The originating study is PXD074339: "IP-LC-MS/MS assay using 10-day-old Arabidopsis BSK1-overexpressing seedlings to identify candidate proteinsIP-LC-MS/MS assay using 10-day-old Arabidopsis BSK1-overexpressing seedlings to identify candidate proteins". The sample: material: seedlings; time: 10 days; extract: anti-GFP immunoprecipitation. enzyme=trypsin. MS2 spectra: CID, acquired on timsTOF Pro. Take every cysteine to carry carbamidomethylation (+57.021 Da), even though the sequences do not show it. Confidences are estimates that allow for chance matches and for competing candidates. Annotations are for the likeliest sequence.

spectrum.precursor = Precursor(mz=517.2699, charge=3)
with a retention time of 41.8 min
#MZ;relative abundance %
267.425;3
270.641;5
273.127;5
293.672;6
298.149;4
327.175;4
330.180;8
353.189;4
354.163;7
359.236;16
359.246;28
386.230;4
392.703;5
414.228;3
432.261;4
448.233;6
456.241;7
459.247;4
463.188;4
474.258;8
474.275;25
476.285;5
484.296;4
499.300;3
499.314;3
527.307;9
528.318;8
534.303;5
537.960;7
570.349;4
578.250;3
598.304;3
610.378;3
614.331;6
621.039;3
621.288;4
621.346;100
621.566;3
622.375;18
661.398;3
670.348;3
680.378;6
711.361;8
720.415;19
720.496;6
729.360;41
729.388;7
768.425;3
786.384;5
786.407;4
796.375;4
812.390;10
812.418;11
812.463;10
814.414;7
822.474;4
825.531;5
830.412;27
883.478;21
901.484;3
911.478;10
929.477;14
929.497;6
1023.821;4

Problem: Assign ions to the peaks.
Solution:
359.236,y3
456.241,b8-H2O 2+
474.275,y4
527.307,b4
614.331,b5
621.346,y5
711.361,b6-H2O
720.415,y6
729.360,b6
812.390,b7-H2O
830.412,b7
901.484,a8
911.478,b8-H2O
929.477,b8

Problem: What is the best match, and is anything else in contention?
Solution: {"RQELSDTVFDIAR": "high, 99%"}

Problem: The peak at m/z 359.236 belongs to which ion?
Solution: m/z 359.236, ion y3, the last 3 residues (IAR), charge 1+.